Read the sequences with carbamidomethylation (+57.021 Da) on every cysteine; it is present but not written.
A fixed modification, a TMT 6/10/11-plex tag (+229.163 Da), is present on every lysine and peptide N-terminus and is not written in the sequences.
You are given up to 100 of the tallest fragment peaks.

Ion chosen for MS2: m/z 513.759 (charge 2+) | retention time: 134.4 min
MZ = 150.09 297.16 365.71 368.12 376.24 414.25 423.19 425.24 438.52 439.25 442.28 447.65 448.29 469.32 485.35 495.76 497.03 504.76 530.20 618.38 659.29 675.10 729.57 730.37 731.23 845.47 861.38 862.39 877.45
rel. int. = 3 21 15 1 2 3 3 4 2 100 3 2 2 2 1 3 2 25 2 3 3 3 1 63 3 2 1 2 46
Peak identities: 150.09 -> y1 +M, 297.16 -> y2 +F, 368.12 -> y3 +A, 659.29 -> b4, 730.37 -> b5 +A, 877.45 -> b6 +F, 504.76 -> prec-18^2, 731.23 -> b5+i
Best hit: ATQEAFM [highly likely]
Mods: only the fixed ones
Molecular formula: C42[13C]4H72N9[15N]O14S
Calculated mass: 1025.5055 Da
Share of listed intensity explained: 51%
Backbone bonds with an ion: 3 of 6
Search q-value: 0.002
From protein: Fructose-bisphosphate aldolase B (Aldob, P00884)
Location: 323-329
Organism: Rattus norvegicus
Observed mass: 1025.503 Da
Termini: one end was not made by the enzyme

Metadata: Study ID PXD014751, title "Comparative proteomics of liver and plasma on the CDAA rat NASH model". The specimen is from Rattus norvegicus. Conditions of this sample: strain: Han Wistar (RjHan:WI); time: 12 weeks on diet; diet: CDAA and CSAA animals mixed in one TMT plex. The proteins underwent trypsin digestion. Data were collected with CID fragmentation on Orbitrap Fusion Lumos. The fragment scans are low resolution (about ±0.5 m/z).